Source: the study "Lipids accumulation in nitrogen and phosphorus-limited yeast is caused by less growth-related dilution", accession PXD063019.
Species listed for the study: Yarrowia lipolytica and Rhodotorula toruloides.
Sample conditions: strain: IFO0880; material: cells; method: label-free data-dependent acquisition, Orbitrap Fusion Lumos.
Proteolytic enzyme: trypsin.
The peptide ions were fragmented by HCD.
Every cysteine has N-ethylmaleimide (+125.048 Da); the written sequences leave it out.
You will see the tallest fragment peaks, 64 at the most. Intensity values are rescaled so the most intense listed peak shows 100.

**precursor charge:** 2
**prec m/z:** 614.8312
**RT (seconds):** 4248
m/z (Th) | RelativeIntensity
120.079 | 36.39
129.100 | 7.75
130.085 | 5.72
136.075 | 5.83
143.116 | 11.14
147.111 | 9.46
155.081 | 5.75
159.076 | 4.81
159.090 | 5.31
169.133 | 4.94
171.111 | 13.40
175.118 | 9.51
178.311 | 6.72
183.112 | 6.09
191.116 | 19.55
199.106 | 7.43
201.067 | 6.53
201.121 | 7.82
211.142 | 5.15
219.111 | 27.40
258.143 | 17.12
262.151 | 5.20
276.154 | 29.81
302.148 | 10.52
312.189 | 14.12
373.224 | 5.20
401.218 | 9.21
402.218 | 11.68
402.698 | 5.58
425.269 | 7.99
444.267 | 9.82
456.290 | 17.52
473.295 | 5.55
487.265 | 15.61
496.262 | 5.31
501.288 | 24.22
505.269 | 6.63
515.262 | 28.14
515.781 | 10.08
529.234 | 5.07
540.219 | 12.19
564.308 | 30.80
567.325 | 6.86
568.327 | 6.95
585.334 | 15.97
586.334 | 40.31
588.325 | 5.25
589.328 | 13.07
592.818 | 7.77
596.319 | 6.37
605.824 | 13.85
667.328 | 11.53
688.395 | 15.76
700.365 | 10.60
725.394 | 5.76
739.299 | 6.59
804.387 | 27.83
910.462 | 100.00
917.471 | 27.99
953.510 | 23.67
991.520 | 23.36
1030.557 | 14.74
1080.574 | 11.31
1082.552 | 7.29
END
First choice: TPILHYIDEK
How sure: 99%
Alternatives: none close
PTMs: none
Chemical formula: C57H89N13O17
Calculated monoisotopic mass: 1227.6499 Da
Mass error: -1.7 ppm
Share of listed intensity explained: 33%
Bond coverage: 8 of 9
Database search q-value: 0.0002
Cleavage: one end was not made by the enzyme
Annotation: 129.100 y1-H2O | 130.085 y1-NH3 | 136.075 Imm-Y | 147.111 y1 | 171.111 a2 | 199.106 b2 | 258.143 y2-H2O | 276.154 y2 | 312.189 b3 | 402.698 y6++ | 425.269 b4 | 515.781 y8++ | 564.308 y9++ | 605.824 precursor-H2O++ | 667.328 y5 | 725.394 b6 | 804.387 y6 | 917.471 y7 | 953.510 b8 | 1030.557 y8 | 1082.552 b9